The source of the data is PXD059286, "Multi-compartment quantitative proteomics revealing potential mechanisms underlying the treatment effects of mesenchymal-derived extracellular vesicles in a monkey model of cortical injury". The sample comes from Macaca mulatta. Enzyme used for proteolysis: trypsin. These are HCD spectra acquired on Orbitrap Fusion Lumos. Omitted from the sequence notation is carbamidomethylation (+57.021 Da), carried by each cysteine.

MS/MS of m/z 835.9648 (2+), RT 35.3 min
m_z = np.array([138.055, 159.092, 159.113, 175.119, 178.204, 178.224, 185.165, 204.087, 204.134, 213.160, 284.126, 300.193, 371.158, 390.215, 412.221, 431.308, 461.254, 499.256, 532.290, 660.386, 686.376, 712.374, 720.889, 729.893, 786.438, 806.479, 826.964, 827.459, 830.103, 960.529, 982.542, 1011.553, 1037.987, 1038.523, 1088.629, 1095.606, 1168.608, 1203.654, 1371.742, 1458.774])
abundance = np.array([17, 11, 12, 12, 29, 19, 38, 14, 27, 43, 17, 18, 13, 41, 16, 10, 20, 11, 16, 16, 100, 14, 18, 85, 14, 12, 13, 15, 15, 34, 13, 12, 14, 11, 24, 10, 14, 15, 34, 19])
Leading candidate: VLSPADKSNVKAAWGK, confident, 99%
Monoisotopic mass: 1669.9152 Da | Precursor error: -0.1 ppm | Matched intensity: 75% | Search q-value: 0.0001 | Neutral mass: 1669.915 Da | Order not fixed by the main ion series: P4-A5, S8-V10, G15-K16
Matched peaks:
686.376 → y13(2+)
729.893 → y14(2+)
213.160 → b2
390.215 → y3
185.165 → a2
960.529 → y9
1371.742 → y13
204.134 → y2
1088.629 → y10
461.254 → y4
1458.774 → y14
300.193 → b3
720.889 → y14-H2O(2+)
284.126 → int PAD
660.386 → y6
532.290 → y5
412.221 → int PADK
1203.654 → y11
827.459 → parent-NH3(2+)
786.438 → y15(2+)
826.964 → parent-H2O(2+)
371.158 → int SPAD
1011.553 → b10
159.092 → immonium W
499.256 → int PADKS